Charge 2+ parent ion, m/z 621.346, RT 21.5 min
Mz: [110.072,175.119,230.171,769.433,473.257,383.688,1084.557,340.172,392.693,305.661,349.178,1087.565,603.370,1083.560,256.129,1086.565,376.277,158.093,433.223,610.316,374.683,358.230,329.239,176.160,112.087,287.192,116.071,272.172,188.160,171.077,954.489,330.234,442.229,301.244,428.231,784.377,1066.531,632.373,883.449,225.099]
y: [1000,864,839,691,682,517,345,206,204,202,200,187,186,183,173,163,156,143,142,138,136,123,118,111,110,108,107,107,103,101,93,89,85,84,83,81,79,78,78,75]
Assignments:
175.119,y1 +R
632.373,y6
769.433,y7 +H
287.192,b1 +[TMT6plex]-G
358.230,b2 +A
473.257,b3 +D
610.316,b4 +H
349.178,b5++ +S
784.377,b6 +S
392.693,b6++
883.449,b7 +V
442.229,b7++
954.489,b8 +A
158.093,y1-NH3
340.172,b5-H2O++
383.688,b6-H2O++
433.223,b7-H2O++
330.234,a2
225.099,int(HS)
110.072,immonium H
112.087,immonium R-NH3
230.171,cleaved tag
Proposed peptide: [TMT6plex]-GADHSSVAIR (99%)
Mods: a TMT 6/10/11-plex tag on the N-terminus | Chemical formula: C49[13C]4H89N16[15N]O17 | Calculated mass: 1240.6727 Da | Share of listed intensity explained: 71% | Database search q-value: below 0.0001 | Organism: Mus musculus | Measured neutral mass: 1240.677 Da | Residues the ladder does not order: none

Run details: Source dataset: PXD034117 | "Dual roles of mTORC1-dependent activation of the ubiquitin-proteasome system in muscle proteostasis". The sample is from Mus musculus. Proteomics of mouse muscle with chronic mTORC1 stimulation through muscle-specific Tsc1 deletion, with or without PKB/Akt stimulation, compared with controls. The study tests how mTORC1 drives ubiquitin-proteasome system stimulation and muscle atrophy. Sample conditions: material: skeletal muscle. Digestion: trypsin. Run on Q Exactive HF.